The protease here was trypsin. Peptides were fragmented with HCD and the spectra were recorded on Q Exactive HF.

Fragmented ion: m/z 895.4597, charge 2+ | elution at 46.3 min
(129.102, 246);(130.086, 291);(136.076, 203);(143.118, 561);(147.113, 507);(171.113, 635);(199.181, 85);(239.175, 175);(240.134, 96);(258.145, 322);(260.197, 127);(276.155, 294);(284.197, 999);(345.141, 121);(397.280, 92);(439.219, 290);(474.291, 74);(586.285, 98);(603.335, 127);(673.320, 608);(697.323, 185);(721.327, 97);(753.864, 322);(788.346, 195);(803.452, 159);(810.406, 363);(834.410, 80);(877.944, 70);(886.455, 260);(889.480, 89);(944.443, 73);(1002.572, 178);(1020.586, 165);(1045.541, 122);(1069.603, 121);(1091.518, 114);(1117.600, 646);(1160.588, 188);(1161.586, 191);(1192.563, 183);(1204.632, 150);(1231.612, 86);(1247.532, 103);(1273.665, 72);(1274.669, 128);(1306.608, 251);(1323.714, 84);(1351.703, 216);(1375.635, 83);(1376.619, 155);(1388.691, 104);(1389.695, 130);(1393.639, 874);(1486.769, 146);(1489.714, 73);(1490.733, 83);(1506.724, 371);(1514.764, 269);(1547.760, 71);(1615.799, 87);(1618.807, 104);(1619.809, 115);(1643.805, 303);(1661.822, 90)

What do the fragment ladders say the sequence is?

Precursor at m/z 895.4597 and 2+, hence neutral mass 1788.905 Da.

From the C-terminus, the y series, with water plus one proton (19.018) as its origin:
y1 147.113: +128.095 = K
y2 276.155: +129.042 = E
y3 439.219: +163.064 = Y
y4 586.285: +147.066 = F
y5 673.320: +87.035 = S
y6 788.346: +115.026 = maybe D
y7 944.443: +156.097 = R
y8 1091.518: +147.075 = F
y9 1192.563: +101.045 = T
y10 1306.608: +114.045 = N
y11 1393.639: +87.031 = S
y12 1506.724: +113.085 = L/I
y13 1619.809: +113.085 = L/I
The whole peptide (MH+) lies 170.10 above the last y ion, matching possibly A + V, or G + L/I (order not shown)

In the b series, reading runs from the N-terminus and begins at a proton (1.007):
b2 171.113: +170.106 = possibly A + V, or G + L/I (order not shown)
b3 284.197: +113.084 = L/I
b4 397.280: +113.083 = L/I
b? 1002.572: +605.292 = an unresolved gap
b? 1117.600: +115.028 = maybe D
b? 1204.632: +87.032 = S
b? 1351.703: +147.071 = F
b? 1514.764: +163.061 = Y
b? 1643.805: +129.041 = E
Final b -> MH+ less water: 128.10 = K

That gives {170.106}LLSNTFR{115.028}SFYEK; these steps do not settle the rest. Any L could be I.

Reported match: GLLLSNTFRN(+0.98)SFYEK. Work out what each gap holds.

Gap 170.106 -> GL (170.106)
Gap 115.028 -> N(+0.98) (115.027)
Peptide mass: 1788.905 Da (calculated).

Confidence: almost certain, 99%
What each peak is:
| m/z | ion |
|---|---|
| 129.102 | y1-H2O |
| 130.086 | y1-NH3 |
| 136.076 | immonium Y |
| 143.118 | a2 |
| 147.113 | y1 |
| 171.113 | b2 |
| 258.145 | y2-H2O |
| 276.155 | y2 |
| 284.197 | b3 |
| 397.280 | b4 |
| 439.219 | y3 |
| 586.285 | y4 |
| 673.320 | y5 |
| 697.323 | y11^2+ |
| 753.864 | y12^2+ |
| 788.346 | y6 |
| 810.406 | y13^2+ |
| 886.455 | precursor-H2O^2+ |
| 944.443 | y7 |
| 1002.572 | b9 |
| 1091.518 | y8 |
| 1117.600 | b10 |
| 1192.563 | y9 |
| 1204.632 | b11 |
| 1306.608 | y10 |
| 1323.714 | a12 |
| 1351.703 | b12 |
| 1375.635 | y11-H2O |
| 1376.619 | y11-NH3 |
| 1393.639 | y11 |
| 1486.769 | a13 |
| 1506.724 | y12 |
| 1514.764 | b13 |
| 1619.809 | y13 |
| 1643.805 | b14 |